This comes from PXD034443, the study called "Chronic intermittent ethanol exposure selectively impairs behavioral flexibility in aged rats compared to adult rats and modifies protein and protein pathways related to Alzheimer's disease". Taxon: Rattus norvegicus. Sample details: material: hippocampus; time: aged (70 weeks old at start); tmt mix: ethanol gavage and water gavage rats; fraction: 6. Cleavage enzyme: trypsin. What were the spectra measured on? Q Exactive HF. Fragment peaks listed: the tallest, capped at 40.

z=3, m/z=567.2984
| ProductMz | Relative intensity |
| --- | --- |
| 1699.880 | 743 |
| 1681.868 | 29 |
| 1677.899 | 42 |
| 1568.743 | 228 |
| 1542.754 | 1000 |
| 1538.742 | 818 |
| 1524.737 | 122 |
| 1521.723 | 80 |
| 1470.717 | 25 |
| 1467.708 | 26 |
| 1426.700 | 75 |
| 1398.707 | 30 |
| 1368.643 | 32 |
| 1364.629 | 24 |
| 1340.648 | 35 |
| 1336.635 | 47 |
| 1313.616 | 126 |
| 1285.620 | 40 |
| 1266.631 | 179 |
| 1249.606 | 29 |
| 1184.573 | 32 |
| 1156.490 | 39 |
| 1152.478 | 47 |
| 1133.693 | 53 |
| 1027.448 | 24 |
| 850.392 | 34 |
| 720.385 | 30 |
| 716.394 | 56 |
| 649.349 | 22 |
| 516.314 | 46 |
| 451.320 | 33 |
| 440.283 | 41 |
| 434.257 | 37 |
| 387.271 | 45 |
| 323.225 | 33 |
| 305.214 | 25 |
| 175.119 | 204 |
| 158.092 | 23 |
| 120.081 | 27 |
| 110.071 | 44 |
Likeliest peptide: (+304.21)-EAGSAIEAEELVR with a sodium ion in place of a proton (+21.982 Da); the site is not settled
P(correct): 90%
Lower-ranked matches: none
Taxon: Rattus norvegicus
Observed mass: 1698.873 Da
Assignments: 175.119: y1, 387.271: y3, 516.314: y4, 716.394: y6, 1266.631: y12, 434.257: b1, 649.349: b4, 720.385: b5, 1184.573: b9, 1313.616: b10, 1426.700: b11, 158.092: y1-NH3, 850.392: y7-NH3, 1249.606: y12-NH3, 1285.620: a10, 1398.707: a11, 1699.880: precursor, 305.214: cleaved tag